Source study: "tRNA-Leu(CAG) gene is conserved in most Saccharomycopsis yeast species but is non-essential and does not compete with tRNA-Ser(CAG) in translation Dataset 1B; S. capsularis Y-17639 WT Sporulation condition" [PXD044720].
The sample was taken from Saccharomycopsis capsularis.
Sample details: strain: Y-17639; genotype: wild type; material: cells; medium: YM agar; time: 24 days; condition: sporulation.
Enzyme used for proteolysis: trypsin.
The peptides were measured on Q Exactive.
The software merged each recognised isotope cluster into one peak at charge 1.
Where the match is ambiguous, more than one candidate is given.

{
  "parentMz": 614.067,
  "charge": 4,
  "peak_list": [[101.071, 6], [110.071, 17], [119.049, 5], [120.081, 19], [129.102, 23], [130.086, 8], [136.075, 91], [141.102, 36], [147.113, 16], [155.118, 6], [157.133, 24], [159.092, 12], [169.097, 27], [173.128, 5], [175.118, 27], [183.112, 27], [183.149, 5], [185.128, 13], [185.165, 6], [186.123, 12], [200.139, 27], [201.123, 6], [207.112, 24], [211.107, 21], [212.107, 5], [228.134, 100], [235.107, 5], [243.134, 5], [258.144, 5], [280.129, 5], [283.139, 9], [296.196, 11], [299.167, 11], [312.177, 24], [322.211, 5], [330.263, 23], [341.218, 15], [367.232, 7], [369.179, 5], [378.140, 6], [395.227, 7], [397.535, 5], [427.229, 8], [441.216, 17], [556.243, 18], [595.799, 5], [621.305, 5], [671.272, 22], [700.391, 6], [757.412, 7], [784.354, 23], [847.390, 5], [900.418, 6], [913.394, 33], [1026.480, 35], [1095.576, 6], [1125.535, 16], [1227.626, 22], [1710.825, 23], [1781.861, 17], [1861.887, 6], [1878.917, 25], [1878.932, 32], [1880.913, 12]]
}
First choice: LNIAYPANGTQK(cam)VIEIDDEHR (65%)
Peak identities: 228.134 (b2); 136.075 (Y immonium); 141.102 (PA-CO internal); 1026.480 (y8); 913.394 (y7); 1878.932 (y16); 200.139 (a2); 169.097 (PA internal); 175.118 (y1); 157.133 (IA-CO internal); 207.112 (AY-CO internal); 312.177 (y2); 784.354 (y6); 1710.825 (y14); 671.272 (y5); 211.107 (b2-NH3); 556.243 (y4); 441.216 (y3); 110.071 (H immonium); 1781.861 (y15); 1125.535 (y9); 341.218 (b3); 185.128 (IA internal); 299.167 (NIA internal); 283.139 (PAN internal); 395.227 (b4-NH3); 101.071 (Q immonium); 1861.887 (y16-NH3); 847.390 (y14-NH3++); 235.107 (AY internal); 212.107 (y3-H2O++); 243.134 (IE internal)